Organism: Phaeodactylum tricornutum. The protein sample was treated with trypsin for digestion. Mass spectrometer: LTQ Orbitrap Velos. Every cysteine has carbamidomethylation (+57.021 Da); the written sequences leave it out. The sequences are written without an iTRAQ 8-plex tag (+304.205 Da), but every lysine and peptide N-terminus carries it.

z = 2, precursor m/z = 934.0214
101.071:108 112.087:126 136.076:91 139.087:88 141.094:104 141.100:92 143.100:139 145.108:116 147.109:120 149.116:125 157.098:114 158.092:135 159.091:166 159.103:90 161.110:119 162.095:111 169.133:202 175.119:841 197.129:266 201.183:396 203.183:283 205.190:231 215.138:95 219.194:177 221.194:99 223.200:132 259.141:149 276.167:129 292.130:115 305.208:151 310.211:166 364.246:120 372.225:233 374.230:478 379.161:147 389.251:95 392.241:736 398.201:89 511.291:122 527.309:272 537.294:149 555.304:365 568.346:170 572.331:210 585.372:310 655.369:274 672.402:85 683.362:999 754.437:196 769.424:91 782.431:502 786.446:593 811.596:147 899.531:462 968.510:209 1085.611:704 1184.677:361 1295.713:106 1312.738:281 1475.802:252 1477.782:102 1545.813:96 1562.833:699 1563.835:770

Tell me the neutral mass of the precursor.
In daltons, 1866.028, from (m/z − 1.00728) × 2.

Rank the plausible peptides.
  SYQVWLGGSPVLTR 99%

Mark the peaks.
101.07 imm. Q
112.09 imm. R-NH3
136.08 imm. Y
158.09 y1-NH3
159.09 imm. W
169.13 internal PV-CO
175.12 y1
197.13 internal PV
215.14 internal LT
259.14 y2-NH3
276.17 y2
292.13 internal YQ
310.21 internal PVL
364.25 a1
372.23 y3-NH3
389.25 y3
392.24 b1
527.31 a2
537.29 b2-H2O
555.30 b2
568.35 y5-NH3
585.37 y5
655.37 a3
672.40 y6
683.36 b3
754.44 a4
769.42 y8-NH3
782.43 b4
786.45 y8
899.53 y9
968.51 b5
1085.61 y10
1184.68 y11
1295.71 y12-NH3
1312.74 y12
1475.80 y13

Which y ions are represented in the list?
y1, y2, y3, y5, y6, y8, y9, y10, y11, y12 and y13.

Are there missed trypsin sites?
There are none.

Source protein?
assimilatory sulfite reductase (ferredoxin) (PHATRDRAFT_24374, B7FRM6), residues 558 to 571.

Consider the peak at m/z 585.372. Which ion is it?
The peak at m/z 585.372 is the ion y5, which here means the last 5 residues (PVLTR), charge 1+.